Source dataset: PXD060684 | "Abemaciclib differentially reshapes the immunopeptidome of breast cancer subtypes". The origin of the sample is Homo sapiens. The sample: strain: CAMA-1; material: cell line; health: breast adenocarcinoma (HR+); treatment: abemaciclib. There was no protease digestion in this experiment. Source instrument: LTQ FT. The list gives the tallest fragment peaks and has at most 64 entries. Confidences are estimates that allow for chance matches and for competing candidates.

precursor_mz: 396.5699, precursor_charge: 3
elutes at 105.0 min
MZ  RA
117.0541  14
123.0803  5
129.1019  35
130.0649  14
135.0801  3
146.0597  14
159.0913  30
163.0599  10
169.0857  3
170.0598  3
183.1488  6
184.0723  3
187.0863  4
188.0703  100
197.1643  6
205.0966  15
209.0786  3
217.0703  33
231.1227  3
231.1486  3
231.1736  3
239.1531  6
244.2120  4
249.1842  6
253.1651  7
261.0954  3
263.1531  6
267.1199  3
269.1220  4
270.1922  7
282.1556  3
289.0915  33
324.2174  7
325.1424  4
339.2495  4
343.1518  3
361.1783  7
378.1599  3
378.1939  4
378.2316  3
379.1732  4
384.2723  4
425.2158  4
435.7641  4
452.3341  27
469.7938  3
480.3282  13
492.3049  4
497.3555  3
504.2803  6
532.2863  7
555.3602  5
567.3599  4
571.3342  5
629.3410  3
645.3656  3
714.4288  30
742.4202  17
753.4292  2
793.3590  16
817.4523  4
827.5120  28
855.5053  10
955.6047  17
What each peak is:
| m/z | ion |
|---|---|
| 205.0966 | y1 +W |
| 571.3342 | y4 +RPI |
| 504.2803 | b4 |
| 435.7641 | b7²⁺ +IRP |
| 492.3049 | b8²⁺ +I |
| 187.0863 | y1-H2O |
| 378.2316 | b6-H2O²⁺ |
| 159.0913 | immonium W |
Candidates, best first:
- KLFDIRPIW (good)
Formula: C59H90N14O12
Bond coverage: 4 of 8
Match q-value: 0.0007
Organism: Homo sapiens
Measured neutral mass: 1186.688 Da